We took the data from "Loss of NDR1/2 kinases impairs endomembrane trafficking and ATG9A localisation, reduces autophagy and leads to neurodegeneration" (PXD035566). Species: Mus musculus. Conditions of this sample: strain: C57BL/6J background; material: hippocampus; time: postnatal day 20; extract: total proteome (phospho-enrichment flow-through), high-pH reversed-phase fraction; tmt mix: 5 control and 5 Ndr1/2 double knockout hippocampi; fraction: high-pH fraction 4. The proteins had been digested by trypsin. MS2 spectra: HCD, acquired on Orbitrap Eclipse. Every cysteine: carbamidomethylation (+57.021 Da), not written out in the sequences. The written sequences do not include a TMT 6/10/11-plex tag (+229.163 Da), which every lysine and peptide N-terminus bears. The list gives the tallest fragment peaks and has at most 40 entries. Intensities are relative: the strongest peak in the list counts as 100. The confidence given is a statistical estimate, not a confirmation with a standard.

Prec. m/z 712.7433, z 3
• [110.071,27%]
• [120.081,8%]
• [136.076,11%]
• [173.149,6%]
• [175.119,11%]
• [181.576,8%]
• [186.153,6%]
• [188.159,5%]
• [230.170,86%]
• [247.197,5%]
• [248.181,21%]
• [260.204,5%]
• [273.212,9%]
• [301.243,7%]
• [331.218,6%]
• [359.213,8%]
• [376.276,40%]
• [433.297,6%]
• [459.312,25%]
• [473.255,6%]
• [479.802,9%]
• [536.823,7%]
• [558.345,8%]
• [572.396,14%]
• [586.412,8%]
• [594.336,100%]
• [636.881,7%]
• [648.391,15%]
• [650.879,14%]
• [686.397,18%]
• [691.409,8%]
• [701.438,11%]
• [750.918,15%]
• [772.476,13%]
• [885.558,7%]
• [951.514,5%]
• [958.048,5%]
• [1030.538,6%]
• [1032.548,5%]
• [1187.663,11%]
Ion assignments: y1 +K = 376.276; b1 +E = 359.213; b4^2 +KLE = 479.802; b5^2 +N = 536.823; b6 +D = 1187.663; b6^2 = 594.336; b7^2 +I = 650.879; b8^2 +A = 686.397; b9^2 +E = 750.918; y2-CH4SO = 459.312; y3-CH4SO = 572.396; y4-CH4SO = 701.438; y5-CH4SO = 772.476; y6-CH4SO = 885.558; a1 = 331.218; precursor-CH4SO^3 = 691.409; intact tag = 230.170
Proposed sequence: EKLENDIAEIM(ox)K
Reliability: 99%
PTMs: oxidation on M11
Error: -1.7 ppm
Matched intensity: 66%
Bonds covered: 8 of 11
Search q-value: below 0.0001
Source protein: CAP-Gly domain-containing linker protein 1 (Clip1, Q922J3)
Location: 877-888
Taxon: Mus musculus
Order taken from the database: K2-E4, I10-M11